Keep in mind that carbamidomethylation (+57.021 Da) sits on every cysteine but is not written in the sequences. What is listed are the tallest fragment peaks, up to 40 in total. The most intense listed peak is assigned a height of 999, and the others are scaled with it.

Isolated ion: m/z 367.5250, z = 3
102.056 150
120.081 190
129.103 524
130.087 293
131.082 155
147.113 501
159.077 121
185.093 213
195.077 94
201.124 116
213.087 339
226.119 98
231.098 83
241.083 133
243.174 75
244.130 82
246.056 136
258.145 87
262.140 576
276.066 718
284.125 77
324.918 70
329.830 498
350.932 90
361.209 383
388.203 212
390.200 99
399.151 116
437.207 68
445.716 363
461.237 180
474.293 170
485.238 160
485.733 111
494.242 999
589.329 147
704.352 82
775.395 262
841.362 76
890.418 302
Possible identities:
1) IPDADKANEK, probability 99%
Theoretical neutral mass: 1099.5510 Da
Mass error: +2.0 ppm
Matched intensity: 64%
Backbone bonds with an ion: 8 of 9
Taxon: Homo sapiens
Measured neutral mass: 1099.553 Da
Order not shown by the fragments: N8-E9
Fragment annotation:
102.056 150 immonium E
120.081 190 none
129.103 524 y1-H2O
130.087 293 y1-NH3
131.082 155 none
147.113 501 y1
159.077 121 none
185.093 213 PD-CO internal
195.077 94 none
201.124 116 none
213.087 339 PD internal
226.119 98 none
231.098 83 none
241.083 133 none
243.174 75 none
244.130 82 DK internal
246.056 136 none
258.145 87 y2-H2O
262.140 576 none
276.066 718 none
284.125 77 PDA internal
324.918 70 none
329.830 498 y9 3+
350.932 90 none
361.209 383 none
388.203 212 y7 2+
390.200 99 y3
399.151 116 PDAD internal
437.207 68 y8-NH3 2+
445.716 363 y8 2+
461.237 180 y4
474.293 170 none
485.238 160 y9-H2O 2+
485.733 111 y9-NH3 2+
494.242 999 y9 2+
589.329 147 y5
704.352 82 y6
775.395 262 y7
841.362 76 none
890.418 302 y8

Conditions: The specimen is from Homo sapiens. Conditions of this sample: material: colorectal tissue, microdissected cells (FFPE); clinical group: cancer. Proteolytic enzyme: trypsin. Fragmented using HCD.